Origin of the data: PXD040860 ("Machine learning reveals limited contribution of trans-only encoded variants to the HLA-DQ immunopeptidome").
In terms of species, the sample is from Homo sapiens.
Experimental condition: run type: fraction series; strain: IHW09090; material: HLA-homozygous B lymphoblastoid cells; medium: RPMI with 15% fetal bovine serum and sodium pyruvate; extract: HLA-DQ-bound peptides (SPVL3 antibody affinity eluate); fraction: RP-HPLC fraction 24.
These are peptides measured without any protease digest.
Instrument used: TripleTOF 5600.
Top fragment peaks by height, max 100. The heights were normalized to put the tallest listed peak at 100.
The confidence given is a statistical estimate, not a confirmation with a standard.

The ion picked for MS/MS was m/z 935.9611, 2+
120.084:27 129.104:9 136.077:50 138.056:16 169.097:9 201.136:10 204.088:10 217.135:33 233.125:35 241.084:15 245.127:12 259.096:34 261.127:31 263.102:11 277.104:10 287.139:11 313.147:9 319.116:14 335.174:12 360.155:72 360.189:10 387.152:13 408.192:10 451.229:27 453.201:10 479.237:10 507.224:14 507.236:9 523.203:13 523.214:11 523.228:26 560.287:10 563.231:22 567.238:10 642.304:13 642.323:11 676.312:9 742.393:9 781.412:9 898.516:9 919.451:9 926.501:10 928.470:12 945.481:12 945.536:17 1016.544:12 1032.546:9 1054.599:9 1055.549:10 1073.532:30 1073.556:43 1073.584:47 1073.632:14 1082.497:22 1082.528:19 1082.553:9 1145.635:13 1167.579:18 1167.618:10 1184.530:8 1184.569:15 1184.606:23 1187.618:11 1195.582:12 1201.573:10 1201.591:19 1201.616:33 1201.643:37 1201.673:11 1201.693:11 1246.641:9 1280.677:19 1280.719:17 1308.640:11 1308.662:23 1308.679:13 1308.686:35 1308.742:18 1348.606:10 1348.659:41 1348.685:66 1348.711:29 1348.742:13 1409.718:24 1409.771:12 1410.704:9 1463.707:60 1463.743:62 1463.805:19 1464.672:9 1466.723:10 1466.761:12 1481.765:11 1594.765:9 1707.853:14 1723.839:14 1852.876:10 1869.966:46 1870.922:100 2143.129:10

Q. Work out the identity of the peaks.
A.
277.104 y2 +EE
563.231 y5 +TGQ
676.312 y6 +I
1016.544 y9 +ARI
1073.556 y10 +G
1201.616 y11 +Q
1348.685 y12 +F
1463.707 y13 +D
1707.853 y15 +PF
261.127 b2 +YP
408.192 b3 +F
523.214 b4 +D
1082.497 b9
1195.582 b10 +I
1308.679 b11 +I
1409.718 b12 +T
1466.761 b13 +G
1723.839 b15 +QE
259.096 y2-H2O
387.152 y3-H2O
928.470 y8-NH3
1055.549 y10-H2O
1184.606 y11-NH3
233.125 a2
1280.677 a11
360.155 int. PFD
507.224 int. PFDF
136.077 imm Y

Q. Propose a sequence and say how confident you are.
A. YPFDFQGARIITGQEE
Estimated confidence: firm